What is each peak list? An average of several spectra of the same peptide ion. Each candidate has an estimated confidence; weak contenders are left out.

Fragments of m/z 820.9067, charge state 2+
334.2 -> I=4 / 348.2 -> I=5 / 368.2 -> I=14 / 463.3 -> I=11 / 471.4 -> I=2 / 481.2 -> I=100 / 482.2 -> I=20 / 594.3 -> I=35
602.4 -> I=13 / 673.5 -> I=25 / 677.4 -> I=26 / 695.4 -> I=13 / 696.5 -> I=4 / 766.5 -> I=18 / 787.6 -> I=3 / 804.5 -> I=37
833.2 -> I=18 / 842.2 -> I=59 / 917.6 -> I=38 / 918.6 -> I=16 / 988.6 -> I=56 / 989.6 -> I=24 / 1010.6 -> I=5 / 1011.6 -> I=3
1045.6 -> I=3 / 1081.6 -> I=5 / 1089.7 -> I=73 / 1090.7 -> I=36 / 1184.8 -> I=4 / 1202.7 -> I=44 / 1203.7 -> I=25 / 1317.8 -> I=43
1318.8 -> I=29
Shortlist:
1. ADHDLTALMAAQLDR (confidence 0.99)
Molecular formula: C68H113N21O24S
Matched intensity: 57%
Cleavages seen: 8 of 14
Matched peaks: 602.4: y(5), 673.5: y(6), 804.5: y(7), 917.6: y(8), 988.6: y(9), 1089.7: y(10), 1202.7: y(11), 1317.8: y(12), 787.6: y(7)-NH3, 1184.8: y(11)-H2O, 918.6: y(8) isotope, 989.6: y(9) isotope, 1090.7: y(10) isotope, 1203.7: y(11) isotope, 1318.8: y(12) isotope

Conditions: The sample originates from Zea mays. The experiment used HCD for fragmentation. Expect fragment mass errors of up to 0.5 m/z.